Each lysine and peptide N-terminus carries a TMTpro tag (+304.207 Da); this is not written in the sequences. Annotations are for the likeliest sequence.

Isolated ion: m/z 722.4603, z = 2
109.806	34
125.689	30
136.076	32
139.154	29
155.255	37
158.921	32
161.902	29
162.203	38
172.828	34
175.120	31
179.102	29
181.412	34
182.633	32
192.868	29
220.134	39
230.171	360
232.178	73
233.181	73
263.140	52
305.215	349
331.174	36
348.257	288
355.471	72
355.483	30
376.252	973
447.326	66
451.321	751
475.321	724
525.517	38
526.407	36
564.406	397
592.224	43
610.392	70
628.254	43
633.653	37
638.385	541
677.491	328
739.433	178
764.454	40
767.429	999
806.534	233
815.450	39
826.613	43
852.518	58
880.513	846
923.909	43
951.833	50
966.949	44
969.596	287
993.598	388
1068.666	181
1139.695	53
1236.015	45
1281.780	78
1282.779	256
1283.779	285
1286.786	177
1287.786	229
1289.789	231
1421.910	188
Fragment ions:
m/z 136.076: Imm-Y
m/z 263.140: internal-VY
m/z 305.215: intact tag
m/z 348.257: a1
m/z 376.252: b1
m/z 447.326: a2
m/z 451.321: y1
m/z 475.321: b2
m/z 564.406: y2
m/z 610.392: a3
m/z 638.385: b3
m/z 677.491: y3
m/z 739.433: a4
m/z 767.429: b4
m/z 806.534: y4
m/z 852.518: a5
m/z 880.513: b5
m/z 969.596: y5
m/z 993.598: b6
m/z 1068.666: y6
Best match: AVYELLK (confidence 99%)
Modified residues: only the fixed ones | Theoretical neutral mass: 1442.8994 Da | Share of listed intensity explained: 71% | Neutral mass: 1442.906 Da

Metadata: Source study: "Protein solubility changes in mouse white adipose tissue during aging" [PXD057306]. The sample analysed here came from Mus musculus. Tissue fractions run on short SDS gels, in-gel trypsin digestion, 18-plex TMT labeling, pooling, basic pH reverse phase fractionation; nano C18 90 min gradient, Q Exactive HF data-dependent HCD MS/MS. Experimental condition: run type: fraction series; material: white adipose tissue; fraction: basic pH reverse phase fraction 40. Protease used: trypsin. MS/MS on Q Exactive HF, fragmentation by HCD.